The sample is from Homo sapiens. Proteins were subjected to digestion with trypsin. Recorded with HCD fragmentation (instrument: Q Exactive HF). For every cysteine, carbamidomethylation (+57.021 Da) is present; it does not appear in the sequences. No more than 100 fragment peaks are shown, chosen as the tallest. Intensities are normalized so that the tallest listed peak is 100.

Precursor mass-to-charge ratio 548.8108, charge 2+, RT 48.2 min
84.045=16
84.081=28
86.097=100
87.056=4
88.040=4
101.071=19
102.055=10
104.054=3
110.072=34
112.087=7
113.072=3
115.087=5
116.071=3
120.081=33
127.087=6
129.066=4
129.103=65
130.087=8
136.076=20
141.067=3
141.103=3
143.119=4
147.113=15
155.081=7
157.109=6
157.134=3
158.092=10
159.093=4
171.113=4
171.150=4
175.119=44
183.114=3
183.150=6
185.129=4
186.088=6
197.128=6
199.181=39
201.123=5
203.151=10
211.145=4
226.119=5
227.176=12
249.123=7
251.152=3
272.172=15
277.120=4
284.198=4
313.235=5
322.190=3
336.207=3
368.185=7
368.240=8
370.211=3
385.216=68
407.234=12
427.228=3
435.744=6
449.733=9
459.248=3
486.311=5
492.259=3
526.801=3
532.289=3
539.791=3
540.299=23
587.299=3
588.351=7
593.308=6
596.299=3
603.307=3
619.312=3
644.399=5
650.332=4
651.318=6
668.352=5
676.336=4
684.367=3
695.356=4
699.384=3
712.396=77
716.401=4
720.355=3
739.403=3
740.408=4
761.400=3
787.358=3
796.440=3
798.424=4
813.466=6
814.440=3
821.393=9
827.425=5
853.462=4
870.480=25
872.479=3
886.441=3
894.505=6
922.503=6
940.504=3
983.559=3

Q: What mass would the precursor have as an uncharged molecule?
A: In daltons, 1095.607, from (m/z − 1.00728) × 2.

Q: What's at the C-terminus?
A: Arginine, i.e. R.

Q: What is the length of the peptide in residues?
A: 9 amino acid residues.

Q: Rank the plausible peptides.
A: RLDPTEPIR
Est. probability: 0.95

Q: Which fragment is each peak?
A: 84.045 Imm-E-H2O, 86.097 Imm-L/I, 88.040 Imm-D, 102.055 Imm-E, 112.087 Imm-R-NH3, 157.109 y1-H2O, 158.092 y1-NH3, 175.119 y1, 385.216 b3, 540.299 precursor-NH3++, 712.396 y6, 827.425 y7, 894.505 a8, 922.503 b8, 940.504 y8

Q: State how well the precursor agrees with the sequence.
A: A theoretical m/z of 548.8091 puts the error at +3.1 ppm.

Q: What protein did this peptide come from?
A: Polypeptide N-acetylgalactosaminyltransferase 14 (GALNT14, Q96FL9), residues 268 to 276.

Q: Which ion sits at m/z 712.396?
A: The ion observed at m/z 712.396 is y6. It represents the last 6 residues (PTEPIR), charge 1+.